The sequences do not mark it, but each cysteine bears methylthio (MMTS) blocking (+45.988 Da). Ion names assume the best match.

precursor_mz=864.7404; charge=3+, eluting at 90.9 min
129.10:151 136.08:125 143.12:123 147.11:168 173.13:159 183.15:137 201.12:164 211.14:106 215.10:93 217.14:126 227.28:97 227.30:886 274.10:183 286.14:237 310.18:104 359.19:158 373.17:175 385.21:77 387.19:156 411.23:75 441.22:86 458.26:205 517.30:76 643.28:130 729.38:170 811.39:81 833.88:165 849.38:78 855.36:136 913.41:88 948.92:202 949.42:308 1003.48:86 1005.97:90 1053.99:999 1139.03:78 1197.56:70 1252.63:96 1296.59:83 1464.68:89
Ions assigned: 147.11 = y1; 310.18 = y2; 441.22 = y3; 643.28 = y5; 855.36 = y7; 1296.59 = y11; 913.41 = y16++; 948.92 = y17++; 1053.99 = y19++; 1139.03 = y21++; 201.12 = b2; 373.17 = b4; 129.10 = y1-H2O; 173.13 = a2; 274.10 = TDG internal; 286.14 = DGL internal; 387.19 = TDGL internal; 411.23 = PLAE internal; 136.08 = immonium Y; 949.42 = y17++ 13C
Proposed peptide: VTDGLPLAEGLDDGRDLPDSDMYK
Estimated confidence: near certain, 99%
Mods: none; Theoretical neutral mass: 2591.2061 Da; Error: -2.6 ppm; Explained intensity: 56%; Backbone bonds with an ion: 12 of 23; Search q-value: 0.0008; Measured neutral mass: 2591.199 Da; Order not shown by the fragments: V1-T2, P6-L7, E9-D13, G14-L17, P18-D19, S20-D21

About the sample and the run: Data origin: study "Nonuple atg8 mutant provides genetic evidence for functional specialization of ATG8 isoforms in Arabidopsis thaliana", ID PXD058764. The sample was sourced from Arabidopsis thaliana. The sample: strain: Col-0; material: seedlings, 7-day-old; extract: streptavidin pull-down of biotinylated proteins, on-bead trypsin digest. The digest was prepared with trypsin. Acquired on Orbitrap Exploris 480 with HCD.